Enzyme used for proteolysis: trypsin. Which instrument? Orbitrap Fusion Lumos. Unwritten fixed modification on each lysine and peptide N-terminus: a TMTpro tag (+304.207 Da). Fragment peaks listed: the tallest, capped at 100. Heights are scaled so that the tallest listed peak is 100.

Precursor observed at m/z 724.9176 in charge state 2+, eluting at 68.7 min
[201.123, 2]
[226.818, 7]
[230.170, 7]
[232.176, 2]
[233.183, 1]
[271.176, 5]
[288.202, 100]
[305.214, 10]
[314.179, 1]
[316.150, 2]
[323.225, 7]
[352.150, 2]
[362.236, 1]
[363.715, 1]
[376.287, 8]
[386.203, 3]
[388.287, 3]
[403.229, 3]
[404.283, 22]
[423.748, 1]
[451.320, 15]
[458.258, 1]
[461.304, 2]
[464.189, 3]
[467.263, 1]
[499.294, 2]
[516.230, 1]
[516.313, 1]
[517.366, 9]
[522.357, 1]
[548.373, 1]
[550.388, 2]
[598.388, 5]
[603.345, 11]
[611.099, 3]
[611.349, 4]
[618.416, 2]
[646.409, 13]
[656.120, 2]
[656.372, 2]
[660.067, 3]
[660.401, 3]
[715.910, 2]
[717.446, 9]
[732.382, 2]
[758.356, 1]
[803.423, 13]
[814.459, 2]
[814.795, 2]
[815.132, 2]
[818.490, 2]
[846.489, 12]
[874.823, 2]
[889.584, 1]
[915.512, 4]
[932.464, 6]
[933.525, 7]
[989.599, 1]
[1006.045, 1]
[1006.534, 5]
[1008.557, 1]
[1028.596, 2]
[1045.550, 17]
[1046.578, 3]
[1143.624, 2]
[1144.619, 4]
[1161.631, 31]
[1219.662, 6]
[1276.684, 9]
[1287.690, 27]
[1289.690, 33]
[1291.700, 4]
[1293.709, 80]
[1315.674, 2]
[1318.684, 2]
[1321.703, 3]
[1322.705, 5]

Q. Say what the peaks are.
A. 288.202 -> y2; 403.229 -> y3; 516.313 -> y4; 603.345 -> y5; 732.382 -> y6; 803.423 -> y7; 932.464 -> y8; 1045.550 -> y9; 404.283 -> b1; 517.366 -> b2; 646.409 -> b3; 717.446 -> b4; 846.489 -> b5; 933.525 -> b6; 1161.631 -> b8; 271.176 -> y2-NH3; 386.203 -> y3-NH3; 915.512 -> b6-H2O; 1028.596 -> b7-H2O; 1143.624 -> b8-H2O; 376.287 -> a1; 618.416 -> a3; 818.490 -> a5; 715.910 -> precursor-H2O++; 201.123 -> SL internal; 316.150 -> SLD internal; 305.214 -> whole tag

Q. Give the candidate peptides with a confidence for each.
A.
1. VIEAESLDLR [99%]

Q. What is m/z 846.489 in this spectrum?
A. You are looking at b5 at m/z 846.489, which corresponds to the first 5 residues (VIEAE), charge 1+.

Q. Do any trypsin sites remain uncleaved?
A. No missed cleavages.